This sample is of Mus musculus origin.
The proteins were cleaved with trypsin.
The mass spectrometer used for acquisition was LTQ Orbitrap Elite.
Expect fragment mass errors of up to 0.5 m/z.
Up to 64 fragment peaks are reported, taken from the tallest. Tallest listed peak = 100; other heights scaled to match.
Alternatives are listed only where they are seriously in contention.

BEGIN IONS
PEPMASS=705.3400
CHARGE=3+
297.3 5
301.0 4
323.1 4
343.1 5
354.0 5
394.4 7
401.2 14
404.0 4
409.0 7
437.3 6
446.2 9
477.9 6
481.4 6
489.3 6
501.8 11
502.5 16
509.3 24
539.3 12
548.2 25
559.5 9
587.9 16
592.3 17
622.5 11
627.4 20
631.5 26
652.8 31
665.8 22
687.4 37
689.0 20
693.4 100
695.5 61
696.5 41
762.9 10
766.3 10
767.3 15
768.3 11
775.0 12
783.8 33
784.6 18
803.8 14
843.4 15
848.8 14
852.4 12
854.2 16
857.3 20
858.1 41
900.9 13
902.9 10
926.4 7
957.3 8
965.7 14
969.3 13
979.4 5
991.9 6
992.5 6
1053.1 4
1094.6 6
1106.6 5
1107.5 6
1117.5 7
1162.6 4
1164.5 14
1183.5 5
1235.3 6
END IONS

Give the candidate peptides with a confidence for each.
R[+10.0083]VQDPPLGEDGSSAFFSER[+10.0083] (prob. 99%)

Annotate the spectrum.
{"401.2": "y3", "548.2": "y4", "695.5": "y5", "766.3": "y6", "803.8": "y15++", "394.4": "b3", "509.3": "b4", "409.0": "b7++", "437.3": "b8++", "501.8": "b9++", "1117.5": "b10", "559.5": "b10++", "587.9": "b11++", "631.5": "b12++", "783.8": "b15++", "857.3": "b16++", "900.9": "b17++", "297.3": "y2-NH3", "979.4": "y9-H2O", "1094.6": "y10-H2O", "622.5": "b12-H2O++", "775.0": "b15-H2O++", "481.4": "a4", "965.7": "b18++ or y18-H2O++"}

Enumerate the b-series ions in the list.
b3, b4, b7, b8, b9, b10, b11, b12, b15, b16 and b17.

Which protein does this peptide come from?
Supervillin (Svil, Q8K4L3), residues 199 to 217.

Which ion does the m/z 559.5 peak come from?
Ion b10++ is the peak at m/z 559.5: the first 10 residues (RVQDPPLGED), charge 2+.

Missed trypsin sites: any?
No.